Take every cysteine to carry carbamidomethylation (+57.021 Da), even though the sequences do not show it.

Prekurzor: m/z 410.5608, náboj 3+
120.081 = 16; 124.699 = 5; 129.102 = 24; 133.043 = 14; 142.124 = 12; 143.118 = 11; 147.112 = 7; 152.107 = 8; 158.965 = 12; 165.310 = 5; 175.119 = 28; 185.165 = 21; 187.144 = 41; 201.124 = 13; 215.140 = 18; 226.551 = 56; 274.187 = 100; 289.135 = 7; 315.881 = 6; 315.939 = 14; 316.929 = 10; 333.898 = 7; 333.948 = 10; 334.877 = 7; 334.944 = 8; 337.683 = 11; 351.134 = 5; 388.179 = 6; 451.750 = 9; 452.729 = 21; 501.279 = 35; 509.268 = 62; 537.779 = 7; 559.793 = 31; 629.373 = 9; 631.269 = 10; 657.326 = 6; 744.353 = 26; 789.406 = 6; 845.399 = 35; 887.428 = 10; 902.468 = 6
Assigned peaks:
mz,ion
175.119,y1+ +R
501.279,y4+ +PTQ
629.373,y5+ +K
789.406,y6+ +C
451.750,y7++ +L
185.165,a2+
133.043,immonium C(cam)
First choice: VIDLCKPTQR
Estimated probability: 99%
Calculated monoisotopic mass: 1228.6598 Da
Mass error: +0.6 ppm
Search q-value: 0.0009
Precursor neutral mass: 1228.661 Da

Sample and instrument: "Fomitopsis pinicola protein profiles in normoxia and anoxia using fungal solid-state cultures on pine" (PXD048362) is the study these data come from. Organism of origin: Fomitopsis pinicola. The digestion used trypsin. MS used: Orbitrap Exploris 480.